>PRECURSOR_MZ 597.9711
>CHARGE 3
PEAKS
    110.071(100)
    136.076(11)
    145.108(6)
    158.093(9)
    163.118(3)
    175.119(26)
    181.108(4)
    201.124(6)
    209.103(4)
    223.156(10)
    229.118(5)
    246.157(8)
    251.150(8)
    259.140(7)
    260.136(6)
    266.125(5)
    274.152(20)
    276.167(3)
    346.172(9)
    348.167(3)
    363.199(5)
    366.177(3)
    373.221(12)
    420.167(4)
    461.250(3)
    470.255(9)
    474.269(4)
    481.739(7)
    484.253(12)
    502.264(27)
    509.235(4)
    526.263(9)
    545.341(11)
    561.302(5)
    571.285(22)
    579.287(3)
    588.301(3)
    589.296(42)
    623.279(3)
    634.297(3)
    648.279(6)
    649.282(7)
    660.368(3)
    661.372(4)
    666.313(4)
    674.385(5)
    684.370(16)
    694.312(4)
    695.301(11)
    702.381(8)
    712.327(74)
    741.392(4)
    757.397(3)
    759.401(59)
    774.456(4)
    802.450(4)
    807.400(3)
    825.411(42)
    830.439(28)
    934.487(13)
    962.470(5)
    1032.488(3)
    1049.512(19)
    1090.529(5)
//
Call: [iTRAQ4plex]-EVESIGAHLN[Deamidated]AYSTR (95%)
Monoisotopic mass: 1790.8921 Da; Source protein: Cytochrome b-c1 complex subunit 1, mitochondrial (Uqcrc1, Q9CZ13); Protein positions: 112-126; Taxon: Mus musculus; Order taken from the database: N10-A11
Labelled peaks: 175.119 [y1], 276.167 [y2], 363.199 [y3], 526.263 [y4], 712.327 [y6], 825.411 [y7], 962.470 [y8], 481.739 [y8^2], 1090.529 [y10], 274.152 [b1], 373.221 [b2], 502.264 [b3], 589.296 [b4], 702.381 [b5], 759.401 [b6], 830.439 [b7], 484.253 [b8^2], 158.093 [y1-17], 259.140 [y2-17], 346.172 [y3-17], 509.235 [y4-17], 579.287 [y5-18], 694.312 [y6-18], 695.301 [y6-17], 807.400 [y7-18], 571.285 [b4-18], 684.370 [b5-18], 741.392 [b6-18], 246.157 [a1], 474.269 [a3], 561.302 [a4], 674.385 [a5], 181.108 [AH-28 internal], 201.124 [SI internal], 209.103 [AH internal], 223.156 [HL-28 internal], 229.118 [VE internal], 251.150 [HL internal], 266.125 [GAH internal], 366.177 [HLN[Deamidated] internal], 110.071 [Imm-H], 136.076 [Imm-Y], 145.108 [cleaved tag]

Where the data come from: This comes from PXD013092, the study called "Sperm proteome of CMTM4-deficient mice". The sample was taken from Mus musculus. The enzyme used for digestion was trypsin. The experiment used Q Exactive as its mass spectrometer.